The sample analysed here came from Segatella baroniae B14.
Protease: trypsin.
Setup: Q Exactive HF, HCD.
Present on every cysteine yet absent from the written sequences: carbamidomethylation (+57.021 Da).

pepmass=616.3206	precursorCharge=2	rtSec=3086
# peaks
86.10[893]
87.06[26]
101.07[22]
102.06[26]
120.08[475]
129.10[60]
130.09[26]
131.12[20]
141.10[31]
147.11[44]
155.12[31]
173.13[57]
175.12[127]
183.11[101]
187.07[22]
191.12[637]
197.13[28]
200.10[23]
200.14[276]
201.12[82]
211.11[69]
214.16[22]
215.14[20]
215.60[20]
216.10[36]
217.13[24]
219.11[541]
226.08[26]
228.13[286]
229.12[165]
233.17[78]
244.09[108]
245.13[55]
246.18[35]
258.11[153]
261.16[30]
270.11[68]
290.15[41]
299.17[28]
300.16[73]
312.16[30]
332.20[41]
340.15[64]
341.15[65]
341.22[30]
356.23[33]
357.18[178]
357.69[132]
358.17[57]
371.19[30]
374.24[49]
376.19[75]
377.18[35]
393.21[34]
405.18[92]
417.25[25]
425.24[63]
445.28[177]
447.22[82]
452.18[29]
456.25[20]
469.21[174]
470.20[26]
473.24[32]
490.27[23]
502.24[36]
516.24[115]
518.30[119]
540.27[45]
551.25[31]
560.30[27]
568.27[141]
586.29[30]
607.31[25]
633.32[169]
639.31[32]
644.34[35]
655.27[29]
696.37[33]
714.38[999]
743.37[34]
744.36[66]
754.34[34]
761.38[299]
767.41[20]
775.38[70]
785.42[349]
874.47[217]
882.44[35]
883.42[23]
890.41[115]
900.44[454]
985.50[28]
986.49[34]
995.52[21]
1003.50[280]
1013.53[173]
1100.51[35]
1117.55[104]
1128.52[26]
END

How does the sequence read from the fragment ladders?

Precursor (2+) at m/z 616.3206: neutral mass 1230.627 Da.

The y ions, taken from the C-terminus, build up from water plus a proton (19.018):
y1 147.11: +128.09 = K
y2 246.18: +99.07 = V
y3 374.24: +128.06 = Q
y4 445.28: +71.04 = A
y5 560.30: +115.02 = D
y7 714.38: +154.08 = a mass that would fit G + P
y8 785.42: +71.04 = A
y9 900.44: +115.02 = D
y10 1013.53: +113.09 = L/I
Remainder from the last y ion to MH+: 218.10 = a mass that would fit A + F

b series, reading in from the N-terminus, initial value a proton (1.007):
b2 219.11: +218.10 = a mass that would fit A + F
b3 332.20: +113.09 = L/I
b4 447.22: +115.02 = D

The steps fix <gap 218.10>LDA<gap 154.08>DAQVK, where a mass stands for residues that they leave open. Each L may be isoleucine.

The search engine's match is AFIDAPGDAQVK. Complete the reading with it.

218.10 = AF (calculated 218.106)
154.08 = PG (calculated 154.074)
The whole peptide comes to 1230.624 Da, against 1230.627 measured.

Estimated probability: 99%
Annotated peaks:
- 147.11: y1
- 246.18: y2
- 374.24: y3
- 445.28: y4
- 560.30: y5
- 714.38: y7
- 357.69: y7++
- 785.42: y8
- 393.21: y8++
- 900.44: y9
- 1013.53: y10
- 219.11: b2
- 332.20: b3
- 447.22: b4
- 129.10: y1-H2O
- 130.09: y1-NH3
- 696.37: y7-H2O
- 767.41: y8-H2O
- 882.44: y9-H2O
- 883.42: y9-NH3
- 995.52: y10-H2O
- 191.12: a2
- 187.07: int DA
- 200.10: int AQ
- 200.14: int QV-CO
- 201.12: int ID-CO
- 228.13: int QV
- 229.12: int ID
- 233.17: int FI-CO
- 244.09: int GDA
- 261.16: int FI
- 270.11: int PGD
- 299.17: int AQV
- 300.16: int IDA
- 341.15: int DAPG
- 376.19: int FID
- 469.21: int PGDAQ
- 568.27: int PGDAQV
- 86.10: imm. L/I
- 101.07: imm. Q
- 120.08: imm. F